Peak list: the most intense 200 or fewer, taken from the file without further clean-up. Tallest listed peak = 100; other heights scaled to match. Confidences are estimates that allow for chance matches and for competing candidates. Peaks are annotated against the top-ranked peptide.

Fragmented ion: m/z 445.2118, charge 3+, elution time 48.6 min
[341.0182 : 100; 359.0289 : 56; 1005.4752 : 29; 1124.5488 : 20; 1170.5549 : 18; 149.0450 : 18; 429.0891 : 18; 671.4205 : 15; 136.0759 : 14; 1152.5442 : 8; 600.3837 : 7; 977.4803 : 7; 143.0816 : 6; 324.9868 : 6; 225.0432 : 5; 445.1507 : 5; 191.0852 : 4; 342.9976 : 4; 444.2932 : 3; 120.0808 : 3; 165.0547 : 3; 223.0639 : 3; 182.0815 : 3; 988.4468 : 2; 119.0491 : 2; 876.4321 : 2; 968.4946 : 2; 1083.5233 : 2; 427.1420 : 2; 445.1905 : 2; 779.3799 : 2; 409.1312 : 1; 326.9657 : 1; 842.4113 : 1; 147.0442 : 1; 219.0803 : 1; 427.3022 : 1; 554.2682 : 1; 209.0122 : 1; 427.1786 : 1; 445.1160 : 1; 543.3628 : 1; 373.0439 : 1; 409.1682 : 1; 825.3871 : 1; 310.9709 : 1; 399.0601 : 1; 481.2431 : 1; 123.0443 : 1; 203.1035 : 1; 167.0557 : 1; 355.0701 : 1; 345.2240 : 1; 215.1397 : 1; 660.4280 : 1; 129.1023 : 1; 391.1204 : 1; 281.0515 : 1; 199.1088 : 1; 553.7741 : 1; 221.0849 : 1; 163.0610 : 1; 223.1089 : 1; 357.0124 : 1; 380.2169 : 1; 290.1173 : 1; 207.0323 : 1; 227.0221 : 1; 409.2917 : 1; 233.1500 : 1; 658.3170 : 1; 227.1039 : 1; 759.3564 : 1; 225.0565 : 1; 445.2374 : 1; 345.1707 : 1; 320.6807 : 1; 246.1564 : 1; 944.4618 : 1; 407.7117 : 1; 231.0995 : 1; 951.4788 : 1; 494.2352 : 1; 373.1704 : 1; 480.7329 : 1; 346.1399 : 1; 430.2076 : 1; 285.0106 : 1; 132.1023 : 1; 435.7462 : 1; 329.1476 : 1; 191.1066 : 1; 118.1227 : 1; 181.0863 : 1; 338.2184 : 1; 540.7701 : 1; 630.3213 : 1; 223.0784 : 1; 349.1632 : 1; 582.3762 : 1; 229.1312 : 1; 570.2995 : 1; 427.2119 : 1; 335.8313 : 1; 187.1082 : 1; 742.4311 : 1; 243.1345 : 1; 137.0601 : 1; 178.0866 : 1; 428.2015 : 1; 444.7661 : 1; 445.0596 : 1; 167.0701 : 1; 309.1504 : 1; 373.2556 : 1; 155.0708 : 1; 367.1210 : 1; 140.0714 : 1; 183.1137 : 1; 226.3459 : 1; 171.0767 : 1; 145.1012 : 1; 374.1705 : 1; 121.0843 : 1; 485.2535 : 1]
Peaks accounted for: 182.0815 y1 +Y, 329.1476 y2 +F, 968.4946 y7, 1083.5233 y8 +D, 1170.5549 y9 +S, 779.3799 b6, 876.4321 b7 +P, 1005.4752 b8 +E, 1152.5442 b9 +F, 430.2076 b7-NH3^2+, 988.4468 b8-NH3, 494.2352 b8-H2O^2+, 223.1089 a2, 977.4803 a8, 1124.5488 a9, 374.1705 int. PEF, 120.0808 immonium F, 136.0759 immonium Y, 121.0843 immonium F M+1
Putative IDs:
1. YSDRTRPEFY (99%)
PTMs: none | Formula: C60H84N16O19 | Calculated mass: 1332.6099 Da | Mass error: +2.8 ppm | Matched intensity: 27% | Bonds covered: 7 of 9 | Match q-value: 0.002 | Taxon: Homo sapiens | Precursor neutral mass: 1332.614 Da | Stretches of unproven order: R4-R6

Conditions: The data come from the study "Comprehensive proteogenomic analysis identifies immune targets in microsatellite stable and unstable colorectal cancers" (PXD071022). The sample was obtained from Homo sapiens. The sample: material: primary tumor tissue (large intestine); clinical group: mucinous adenocarcinoma; extract: HLA class I peptides (W6/32 immunoprecipitation). The analysis was done without digesting the sample with a protease. Tandem mass spectra were obtained on Orbitrap Ascend.